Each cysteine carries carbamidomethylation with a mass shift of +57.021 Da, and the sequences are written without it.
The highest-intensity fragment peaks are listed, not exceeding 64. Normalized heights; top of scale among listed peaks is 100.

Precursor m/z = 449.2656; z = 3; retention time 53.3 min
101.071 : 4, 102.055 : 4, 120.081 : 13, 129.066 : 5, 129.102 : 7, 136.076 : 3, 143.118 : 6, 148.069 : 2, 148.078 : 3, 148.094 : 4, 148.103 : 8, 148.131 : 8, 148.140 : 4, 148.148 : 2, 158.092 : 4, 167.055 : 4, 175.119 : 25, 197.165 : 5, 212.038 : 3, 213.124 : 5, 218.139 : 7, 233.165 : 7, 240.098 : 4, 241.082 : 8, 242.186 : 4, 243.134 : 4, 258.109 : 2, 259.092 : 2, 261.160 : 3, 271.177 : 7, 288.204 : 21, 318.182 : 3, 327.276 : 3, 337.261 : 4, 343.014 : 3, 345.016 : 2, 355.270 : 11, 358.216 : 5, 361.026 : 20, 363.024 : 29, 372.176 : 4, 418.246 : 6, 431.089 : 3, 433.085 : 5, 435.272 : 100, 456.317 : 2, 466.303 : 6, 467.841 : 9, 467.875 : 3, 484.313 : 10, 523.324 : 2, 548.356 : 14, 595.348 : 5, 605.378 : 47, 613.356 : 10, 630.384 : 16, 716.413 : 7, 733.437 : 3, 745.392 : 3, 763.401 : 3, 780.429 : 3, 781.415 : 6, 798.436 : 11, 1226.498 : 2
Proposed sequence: KLLEEQGIFLR [99%]
Modifications: none | Calculated mass: 1344.7765 Da | Precursor mass error: -1.2 ppm | Protein: E3 ubiquitin-protein ligase UBR4 (UBR4, Q5T4S7) | Protein positions: 3242-3252 | Species: Homo sapiens | Observed mass: 1344.775 Da | Order not fixed by the main ion series: K1-L2
Peak assignments:
101.071 → imm. Q
102.055 → imm. E
120.081 → imm. F
158.092 → y1-NH3
175.119 → y1
218.139 → y3²⁺
233.165 → internal-IF-CO
240.098 → internal-EQ-H2O
241.082 → internal-EE-H2O
242.186 → b2
243.134 → internal-LE
258.109 → internal-EQ
259.092 → internal-EE
261.160 → internal-IF
271.177 → y2-NH3
288.204 → y2
318.182 → internal-GIF
327.276 → a3
337.261 → b3-H2O
355.270 → b3
372.176 → internal-LEE
418.246 → y3-NH3
435.272 → y3
456.317 → a4
466.303 → b4-H2O
484.313 → b4
548.356 → y4
595.348 → b5-H2O
605.378 → y5
613.356 → b5
716.413 → y6-NH3
733.437 → y6
780.429 → b7-H2O
781.415 → b7-NH3
798.436 → b7

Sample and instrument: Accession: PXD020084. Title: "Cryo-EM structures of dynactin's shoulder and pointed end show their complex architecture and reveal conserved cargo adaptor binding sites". Sample: Homo sapiens. Recorded for this sample: run type: fraction series; material: purified dynactin complex from brain; treatment: BS3 crosslinking; dose: 1.5 mM BS3; time: 2 hours crosslinking at 4 °C; extract: strong cation exchange crosslink enrichment; fraction: SCX fractions 18-19. Proteolysis: trypsin. Mass spectrometer: Orbitrap Fusion Lumos.